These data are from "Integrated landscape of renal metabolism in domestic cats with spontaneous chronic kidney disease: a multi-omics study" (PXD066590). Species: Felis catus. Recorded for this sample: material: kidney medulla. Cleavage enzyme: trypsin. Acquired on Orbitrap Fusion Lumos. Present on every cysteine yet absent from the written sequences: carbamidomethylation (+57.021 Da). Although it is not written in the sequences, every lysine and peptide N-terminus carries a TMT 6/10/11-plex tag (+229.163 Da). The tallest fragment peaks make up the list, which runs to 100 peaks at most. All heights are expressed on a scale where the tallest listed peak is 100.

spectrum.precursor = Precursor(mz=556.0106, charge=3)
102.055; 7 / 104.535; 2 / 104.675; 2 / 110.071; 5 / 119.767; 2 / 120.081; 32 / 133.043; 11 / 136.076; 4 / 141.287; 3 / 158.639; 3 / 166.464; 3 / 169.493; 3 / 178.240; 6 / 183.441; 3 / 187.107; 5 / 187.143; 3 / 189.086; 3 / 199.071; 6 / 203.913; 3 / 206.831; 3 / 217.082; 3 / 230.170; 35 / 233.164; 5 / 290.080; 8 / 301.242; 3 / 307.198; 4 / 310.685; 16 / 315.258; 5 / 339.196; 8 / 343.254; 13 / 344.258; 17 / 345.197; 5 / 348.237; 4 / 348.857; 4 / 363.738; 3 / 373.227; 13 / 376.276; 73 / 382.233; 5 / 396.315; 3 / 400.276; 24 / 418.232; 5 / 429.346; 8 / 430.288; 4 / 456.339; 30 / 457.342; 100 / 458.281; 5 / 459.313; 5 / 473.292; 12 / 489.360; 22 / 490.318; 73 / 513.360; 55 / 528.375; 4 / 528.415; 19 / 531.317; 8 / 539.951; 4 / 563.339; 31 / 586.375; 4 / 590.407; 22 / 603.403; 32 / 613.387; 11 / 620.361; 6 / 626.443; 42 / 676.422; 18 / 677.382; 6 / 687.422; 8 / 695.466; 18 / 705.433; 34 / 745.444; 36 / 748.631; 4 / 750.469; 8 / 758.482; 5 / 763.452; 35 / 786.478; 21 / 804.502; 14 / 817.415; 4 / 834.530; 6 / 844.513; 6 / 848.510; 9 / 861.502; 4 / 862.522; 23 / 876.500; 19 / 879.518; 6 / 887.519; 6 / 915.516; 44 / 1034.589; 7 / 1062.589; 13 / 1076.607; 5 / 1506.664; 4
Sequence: LGYISVVDTLK
P(correct): 99%
Mods: only the fixed ones
Theoretical neutral mass: 1665.0119 Da
Precursor error: -1.1 ppm
Explained intensity: 33%
Backbone bonds with an ion: 10 of 10
Precursor neutral mass: 1665.010 Da
Order not shown by the fragments: none
Annotated peaks:
136.08,immonium Y
230.17,whole tag
315.26,a1
343.25,b1
376.28,y1
400.28,b2
489.36,y2
563.34,b3
590.41,y3
676.42,b4
687.42,y4-H2O
705.43,y4
745.44,b5-H2O
763.45,b5
804.50,y5
834.53,a6
844.51,b6-H2O
862.52,b6